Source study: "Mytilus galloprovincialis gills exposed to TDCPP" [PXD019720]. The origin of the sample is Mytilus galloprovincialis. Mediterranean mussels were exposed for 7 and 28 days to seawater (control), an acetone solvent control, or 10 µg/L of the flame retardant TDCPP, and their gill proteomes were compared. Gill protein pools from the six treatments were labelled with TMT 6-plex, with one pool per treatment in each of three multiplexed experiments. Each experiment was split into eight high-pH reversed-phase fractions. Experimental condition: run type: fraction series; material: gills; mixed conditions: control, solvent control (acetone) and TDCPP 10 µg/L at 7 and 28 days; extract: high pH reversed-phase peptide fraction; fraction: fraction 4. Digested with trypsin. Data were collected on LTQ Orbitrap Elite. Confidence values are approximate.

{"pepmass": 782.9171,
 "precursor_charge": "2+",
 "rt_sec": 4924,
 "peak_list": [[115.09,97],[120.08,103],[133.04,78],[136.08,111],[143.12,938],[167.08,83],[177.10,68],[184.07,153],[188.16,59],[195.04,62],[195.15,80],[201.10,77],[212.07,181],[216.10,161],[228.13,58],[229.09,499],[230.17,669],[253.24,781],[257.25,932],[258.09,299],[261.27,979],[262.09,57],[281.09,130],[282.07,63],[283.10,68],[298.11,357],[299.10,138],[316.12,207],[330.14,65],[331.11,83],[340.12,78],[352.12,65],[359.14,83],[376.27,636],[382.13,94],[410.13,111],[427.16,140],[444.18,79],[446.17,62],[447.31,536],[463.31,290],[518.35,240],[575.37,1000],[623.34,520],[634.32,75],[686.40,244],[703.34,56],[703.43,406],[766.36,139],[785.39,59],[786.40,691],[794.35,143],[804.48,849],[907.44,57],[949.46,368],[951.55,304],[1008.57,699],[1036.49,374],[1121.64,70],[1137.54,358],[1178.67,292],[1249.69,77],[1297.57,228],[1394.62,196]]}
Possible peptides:
- NNSAGLGFTQGAAK(+229.16): secure
Modifications: a TMT 6/10/11-plex tag on K14
Chemical formula: C64[13C]4H110N19[15N]O22
Error: -0.7 ppm
Explained intensity: 46%
Bonds covered: 12 of 13
Precursor neutral mass: 1563.820 Da
Order taken from the database: none
Explained peaks: 575.37 [y4] | 804.48 [y6] | 1008.57 [y8] | 230.17 [cleaved tag] | 376.27 [y1] | 447.31 [y2] | 229.09 [b2] | 703.43 [y5] | 298.11 [b3-H2O] | 951.55 [y7] | 1178.67 [y10] | 686.40 [y5-NH3] | 518.35 [y3] | 316.12 [b3] | 212.07 [b2-NH3] | 216.10 [int. SAG] | 427.16 [b5-NH3] | 299.10 [b3-NH3] | 120.08 [immonium F] | 444.18 [b5] | 201.10 [a2] | 1121.64 [y9] | 330.14 [int. NSAG] | 228.13 [int. GLG]